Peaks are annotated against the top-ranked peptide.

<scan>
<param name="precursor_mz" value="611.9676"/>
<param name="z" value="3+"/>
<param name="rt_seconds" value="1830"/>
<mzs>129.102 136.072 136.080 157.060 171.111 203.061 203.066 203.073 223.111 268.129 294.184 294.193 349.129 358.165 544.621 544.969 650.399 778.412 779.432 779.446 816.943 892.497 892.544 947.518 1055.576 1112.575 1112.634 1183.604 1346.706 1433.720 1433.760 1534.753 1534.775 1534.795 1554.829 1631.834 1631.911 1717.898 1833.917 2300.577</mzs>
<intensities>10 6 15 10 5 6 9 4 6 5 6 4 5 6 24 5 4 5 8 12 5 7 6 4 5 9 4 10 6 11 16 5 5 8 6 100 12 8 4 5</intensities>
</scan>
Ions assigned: y2 = 294.184; y5 = 650.399; y6 = 779.432; y7 = 892.497; y8 = 1055.576; y9 = 1112.575; y10 = 1183.604; y11 = 1346.706; y12 = 1433.720; y13 = 1534.775; y14 = 1631.834; y14³⁺ = 544.621; b2 = 203.066; internal-IED = 358.165
Ranked matches:
#1 SDPTSYAGYIEDLKKF: 99%
Molecular formula: C84H124N18O28; Calculated mass: 1832.8832 Da; Precursor mass error: -1.2 ppm; Backbone bonds with an ion: 11 of 15; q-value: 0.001; Taxon: Homo sapiens; Observed mass: 1832.881 Da

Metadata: The sample originates from Homo sapiens. Sample conditions: run type: fraction series; strain: IHW09072; material: HLA-homozygous B lymphoblastoid cells; medium: RPMI with 15% fetal bovine serum and sodium pyruvate; extract: HLA-DQ-bound peptides (SPVL3 antibody affinity eluate); fraction: RP-HPLC fraction 24. Keep in mind that nobody digested this sample with a protease before measuring it. Which instrument? TripleTOF 5600.